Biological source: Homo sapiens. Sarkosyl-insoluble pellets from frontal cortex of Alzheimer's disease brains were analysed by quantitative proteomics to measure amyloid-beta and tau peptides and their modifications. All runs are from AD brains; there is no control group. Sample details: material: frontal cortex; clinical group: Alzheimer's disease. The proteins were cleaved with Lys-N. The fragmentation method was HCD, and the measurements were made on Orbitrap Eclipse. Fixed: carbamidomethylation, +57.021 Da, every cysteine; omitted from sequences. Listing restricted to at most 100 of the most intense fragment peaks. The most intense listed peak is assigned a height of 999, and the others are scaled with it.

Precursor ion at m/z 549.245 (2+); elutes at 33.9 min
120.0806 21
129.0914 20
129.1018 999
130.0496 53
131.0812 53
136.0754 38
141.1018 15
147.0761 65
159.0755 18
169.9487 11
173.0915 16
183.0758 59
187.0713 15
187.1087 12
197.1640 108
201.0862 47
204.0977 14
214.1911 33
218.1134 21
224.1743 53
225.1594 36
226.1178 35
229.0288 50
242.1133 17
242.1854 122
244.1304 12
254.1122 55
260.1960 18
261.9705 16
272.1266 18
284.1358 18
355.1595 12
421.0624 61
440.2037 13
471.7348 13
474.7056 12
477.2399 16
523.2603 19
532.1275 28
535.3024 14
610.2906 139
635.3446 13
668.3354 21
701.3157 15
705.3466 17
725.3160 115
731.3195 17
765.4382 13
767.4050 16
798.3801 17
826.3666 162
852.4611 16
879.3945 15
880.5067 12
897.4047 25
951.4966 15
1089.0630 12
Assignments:
* 147.0761 = y1 +Q
* 204.0977 = y2 +G
* 523.2603 = y4 +RY
* 610.2906 = y5 +S
* 725.3160 = y6 +D
* 826.3666 = y7 +T
* 897.4047 = y8 +A
* 201.0862 = b2 +[+42.0106]-AS
* 272.1266 = b3 +A
* 731.3195 = b7
* 130.0496 = y1-NH3
* 187.0713 = y2-NH3
* 879.3945 = y8-H2O
* 440.2037 = y8-H2O++
* 183.0758 = b2-H2O
* 254.1122 = b3-H2O
* 355.1595 = b4-H2O
* 173.0915 = a2
* 244.1304 = a3
* 136.0754 = imm Y
Match: [+42.0106]-ASATDSRYGQ, very high
PTMs: acetylation on the N-terminus | Matched intensity: 31% | Protein match: Ras-related protein Rab-3A (RAB3A, P20336) | Position in protein: 2-11 | Taxon: Homo sapiens | Precursor neutral mass: 1096.475 Da | Residues the ladder does not order: A1-S2